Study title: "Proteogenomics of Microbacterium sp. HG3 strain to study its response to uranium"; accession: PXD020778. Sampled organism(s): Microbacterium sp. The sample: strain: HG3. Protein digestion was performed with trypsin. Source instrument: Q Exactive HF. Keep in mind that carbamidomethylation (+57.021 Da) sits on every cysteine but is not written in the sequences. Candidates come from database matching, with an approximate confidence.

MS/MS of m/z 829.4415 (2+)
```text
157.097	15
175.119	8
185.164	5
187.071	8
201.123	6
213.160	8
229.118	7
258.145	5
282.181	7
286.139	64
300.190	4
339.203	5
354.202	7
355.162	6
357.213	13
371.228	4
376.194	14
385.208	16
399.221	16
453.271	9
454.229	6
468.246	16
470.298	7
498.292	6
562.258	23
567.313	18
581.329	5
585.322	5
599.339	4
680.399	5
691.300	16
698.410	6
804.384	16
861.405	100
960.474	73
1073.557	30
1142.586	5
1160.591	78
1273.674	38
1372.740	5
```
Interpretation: VGEVLSLVGLEGEGGSR
Confidence in the match: almost certain, 99%
Mods: none
Chemical formula: C70H120N20O26
Mass error: +0.1 ppm
Explained intensity: 91%
Bond coverage: 12 of 16
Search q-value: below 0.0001
Residues whose order the peaks leave open: V1-G2, G12-E13, G14-S16
Peaks accounted for:
```text
157.097	15 "b2"
175.119	8 "y1"
185.164	5 "internal VL-CO"
187.071	8 "internal GE"
201.123	6 "internal LS"
213.160	8 "internal VL"
229.118	7 "internal EV"
258.145	5 "a3"
282.181	7 "internal VLS-H2O"
286.139	64 "b3"
300.190	4 "internal VLS"
339.203	5 "unassigned"
354.202	7 "unassigned"
355.162	6 "unassigned"
357.213	13 "a4"
371.228	4 "unassigned"
376.194	14 "y4"
385.208	16 "b4"
399.221	16 "internal GEVL"
453.271	9 "unassigned"
454.229	6 "unassigned"
468.246	16 "unassigned"
470.298	7 "a5"
498.292	6 "b5"
562.258	23 "y6"
567.313	18 "b6-H2O"
581.329	5 "unassigned"
585.322	5 "b6"
599.339	4 "unassigned"
680.399	5 "b7-H2O"
691.300	16 "y7"
698.410	6 "b7"
804.384	16 "y8"
861.405	100 "y9"
960.474	73 "y10"
1073.557	30 "y11"
1142.586	5 "y12-H2O"
1160.591	78 "y12"
1273.674	38 "y13"
1372.740	5 "y14"
```